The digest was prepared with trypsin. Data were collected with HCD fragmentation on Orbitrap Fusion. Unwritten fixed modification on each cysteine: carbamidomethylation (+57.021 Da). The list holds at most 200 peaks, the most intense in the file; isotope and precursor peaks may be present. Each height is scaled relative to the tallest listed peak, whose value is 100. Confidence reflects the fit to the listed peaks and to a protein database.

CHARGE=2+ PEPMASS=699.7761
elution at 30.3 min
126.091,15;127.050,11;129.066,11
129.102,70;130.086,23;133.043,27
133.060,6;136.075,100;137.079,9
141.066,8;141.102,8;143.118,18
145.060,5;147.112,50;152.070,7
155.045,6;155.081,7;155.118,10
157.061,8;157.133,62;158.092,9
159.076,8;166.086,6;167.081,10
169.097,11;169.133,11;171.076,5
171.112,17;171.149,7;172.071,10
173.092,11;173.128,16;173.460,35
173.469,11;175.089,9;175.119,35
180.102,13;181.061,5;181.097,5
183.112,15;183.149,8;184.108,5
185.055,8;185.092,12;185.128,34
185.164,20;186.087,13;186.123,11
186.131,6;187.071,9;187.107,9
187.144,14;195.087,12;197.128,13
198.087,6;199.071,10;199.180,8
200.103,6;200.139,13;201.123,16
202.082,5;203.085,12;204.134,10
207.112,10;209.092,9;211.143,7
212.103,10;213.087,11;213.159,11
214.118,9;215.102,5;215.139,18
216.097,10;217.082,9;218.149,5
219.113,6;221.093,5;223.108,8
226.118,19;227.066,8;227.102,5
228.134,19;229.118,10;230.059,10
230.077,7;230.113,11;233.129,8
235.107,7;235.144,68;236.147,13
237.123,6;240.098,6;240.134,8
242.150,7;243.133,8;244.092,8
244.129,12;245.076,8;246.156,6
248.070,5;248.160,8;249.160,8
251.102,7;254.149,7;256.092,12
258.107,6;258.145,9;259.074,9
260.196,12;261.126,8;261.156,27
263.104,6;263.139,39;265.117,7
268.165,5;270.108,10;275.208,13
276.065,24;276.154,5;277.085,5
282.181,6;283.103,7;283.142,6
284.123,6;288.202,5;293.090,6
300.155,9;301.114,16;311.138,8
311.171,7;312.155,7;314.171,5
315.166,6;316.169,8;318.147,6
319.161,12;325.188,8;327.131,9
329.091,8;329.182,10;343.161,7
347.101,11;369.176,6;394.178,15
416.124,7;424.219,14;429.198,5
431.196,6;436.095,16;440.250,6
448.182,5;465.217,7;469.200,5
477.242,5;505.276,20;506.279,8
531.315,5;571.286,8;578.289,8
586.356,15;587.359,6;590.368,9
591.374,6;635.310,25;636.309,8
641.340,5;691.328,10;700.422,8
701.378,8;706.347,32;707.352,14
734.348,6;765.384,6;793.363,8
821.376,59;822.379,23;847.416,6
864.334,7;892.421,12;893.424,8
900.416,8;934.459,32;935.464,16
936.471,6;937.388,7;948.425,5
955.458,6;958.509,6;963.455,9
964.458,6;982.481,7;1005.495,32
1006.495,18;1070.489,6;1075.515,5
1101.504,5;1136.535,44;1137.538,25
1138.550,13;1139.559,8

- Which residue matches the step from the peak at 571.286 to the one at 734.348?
  The two peaks differ by 163.062; this matches tyrosine (Y), residue mass 163.063.

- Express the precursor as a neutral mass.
  From (m/z − 1.00728) × 2 we get 1397.538 Da.

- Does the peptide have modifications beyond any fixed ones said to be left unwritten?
  Modifications to report: none.

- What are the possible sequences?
    CDCAASYFYNK - secure

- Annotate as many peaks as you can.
  m/z 136.08: imm Y
m/z 129.10: y1-H2O
m/z 821.38: y6
m/z 147.11: y1
m/z 261.16: y2
m/z 133.04: a1
m/z 276.07: b2
m/z 130.09: y1-NH3
m/z 822.38: y6 isotope
m/z 436.10: b3
m/z 424.22: y3
m/z 244.13: y2-NH3
m/z 892.42: y7
m/z 347.10: int DCA
m/z 230.11: int AAS
m/z 212.10: int AAS-H2O
m/z 137.08: imm Y isotope
m/z 963.46: y8
m/z 893.42: y7 isotope
m/z 571.29: y4
m/z 734.35: y5
m/z 964.46: y8 isotope
m/z 248.07: a2

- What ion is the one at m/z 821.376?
  The peak at m/z 821.376 comes from y6, that is, the last 6 residues (SYFYNK), charge 1+.

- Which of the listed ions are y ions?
  y1, y2, y3, y4, y5, y6, y7 and y8.

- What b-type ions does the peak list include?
  b2 and b3.

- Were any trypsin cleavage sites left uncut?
  The peptide contains none.